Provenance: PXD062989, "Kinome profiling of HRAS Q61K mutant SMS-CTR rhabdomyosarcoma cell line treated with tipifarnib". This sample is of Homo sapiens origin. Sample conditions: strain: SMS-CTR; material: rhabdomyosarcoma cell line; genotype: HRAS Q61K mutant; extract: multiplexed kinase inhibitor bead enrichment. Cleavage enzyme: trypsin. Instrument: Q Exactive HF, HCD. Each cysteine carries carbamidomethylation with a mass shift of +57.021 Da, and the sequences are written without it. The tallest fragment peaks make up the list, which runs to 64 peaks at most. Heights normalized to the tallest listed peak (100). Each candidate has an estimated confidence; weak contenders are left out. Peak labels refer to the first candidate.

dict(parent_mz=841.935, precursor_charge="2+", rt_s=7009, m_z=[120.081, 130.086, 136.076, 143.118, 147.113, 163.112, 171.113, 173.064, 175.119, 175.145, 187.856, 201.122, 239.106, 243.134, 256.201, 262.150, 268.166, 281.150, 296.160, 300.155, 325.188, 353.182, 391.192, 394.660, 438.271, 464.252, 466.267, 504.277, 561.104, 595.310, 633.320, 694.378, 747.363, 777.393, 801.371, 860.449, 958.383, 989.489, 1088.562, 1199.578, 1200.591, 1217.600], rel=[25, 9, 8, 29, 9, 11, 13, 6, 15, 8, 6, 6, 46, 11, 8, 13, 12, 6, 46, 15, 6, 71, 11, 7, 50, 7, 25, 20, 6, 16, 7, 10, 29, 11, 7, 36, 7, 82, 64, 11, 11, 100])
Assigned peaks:
y10: 1217.600
y8: 989.489
b4: 353.182
y9: 1088.562
a5: 438.271
b3: 296.160
y7: 860.449
y6: 747.363
IG-28 internal: 143.118
b5: 466.267
y4: 504.277
b6: 595.310
GIE internal: 300.155
y1: 175.119
IG internal: 171.113
y2: 262.150
a3: 268.166
y3: 391.192
IE internal: 243.134
b7: 694.378
y5: 633.320
a4: 325.188
Top candidate: [-17.0265]-QAIGIEVELNEIESR
Posterior probability: 0.99
Calculated monoisotopic mass: 1681.8523 Da | Backbone bonds with an ion: 12 of 14 | From protein: Nuclear pore complex protein Nup205 (NUP205, Q92621) | Protein's organism: Homo sapiens | Order not shown by the fragments: Q1-I3